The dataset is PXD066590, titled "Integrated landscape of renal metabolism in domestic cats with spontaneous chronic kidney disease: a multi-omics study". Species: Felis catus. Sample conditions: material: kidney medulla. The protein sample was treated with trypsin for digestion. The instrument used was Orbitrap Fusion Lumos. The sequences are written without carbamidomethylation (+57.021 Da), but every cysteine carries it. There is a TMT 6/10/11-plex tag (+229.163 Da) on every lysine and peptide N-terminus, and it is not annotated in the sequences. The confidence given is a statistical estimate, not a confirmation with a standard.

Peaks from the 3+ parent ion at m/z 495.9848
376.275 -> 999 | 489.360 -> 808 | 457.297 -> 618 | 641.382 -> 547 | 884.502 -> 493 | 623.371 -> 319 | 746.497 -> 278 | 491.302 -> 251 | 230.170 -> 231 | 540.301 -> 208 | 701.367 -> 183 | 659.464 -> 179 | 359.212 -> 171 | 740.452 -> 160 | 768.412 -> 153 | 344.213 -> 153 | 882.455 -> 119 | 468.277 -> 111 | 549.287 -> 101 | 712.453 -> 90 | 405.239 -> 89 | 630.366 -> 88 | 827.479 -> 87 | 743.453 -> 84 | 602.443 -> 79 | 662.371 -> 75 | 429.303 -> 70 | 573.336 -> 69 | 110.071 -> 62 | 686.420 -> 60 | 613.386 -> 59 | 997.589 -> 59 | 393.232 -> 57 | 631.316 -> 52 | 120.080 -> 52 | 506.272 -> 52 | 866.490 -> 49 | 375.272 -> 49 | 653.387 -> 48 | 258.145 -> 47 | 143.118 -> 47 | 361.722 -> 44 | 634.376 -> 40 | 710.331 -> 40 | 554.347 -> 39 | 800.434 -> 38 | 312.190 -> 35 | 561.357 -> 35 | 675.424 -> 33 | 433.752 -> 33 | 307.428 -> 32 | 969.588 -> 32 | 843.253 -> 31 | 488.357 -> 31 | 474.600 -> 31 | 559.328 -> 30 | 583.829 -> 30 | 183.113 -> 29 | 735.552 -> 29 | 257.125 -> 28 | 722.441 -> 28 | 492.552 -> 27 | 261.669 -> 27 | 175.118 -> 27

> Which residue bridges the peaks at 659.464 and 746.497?
Measured gap 87.033 versus residue mass 87.032: a match to serine (S).

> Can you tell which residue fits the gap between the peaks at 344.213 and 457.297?
The distance between the peaks is 113.084, which fits the residue mass of leucine or isoleucine (L/I), 113.084.

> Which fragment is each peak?
230.170 = tag ion | 258.145 = int(SGL) | 344.213 = b1 | 376.275 = y1 | 429.303 = a2 | 457.297 = b2 | 489.360 = y2 | 554.347 = b3 | 602.443 = y3 | 613.386 = a4 | 623.371 = b4-H2O | 641.382 = b4 | 659.464 = y4 | 712.453 = a5 | 722.441 = b5-H2O | 740.452 = b5 | 746.497 = y5 | 827.479 = b6 | 866.490 = b7-H2O | 884.502 = b7 | 969.588 = a8 | 997.589 = b8

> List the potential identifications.
NLPSVSGLLK
How sure: 99%
Likely also present: SIEALLEAGQAR, charge 3, m/z 496.29; its peaks: 175.118 = y1 | 559.328 = b3 | 630.366 = b4 | 631.316 = y6 | 743.453 = b5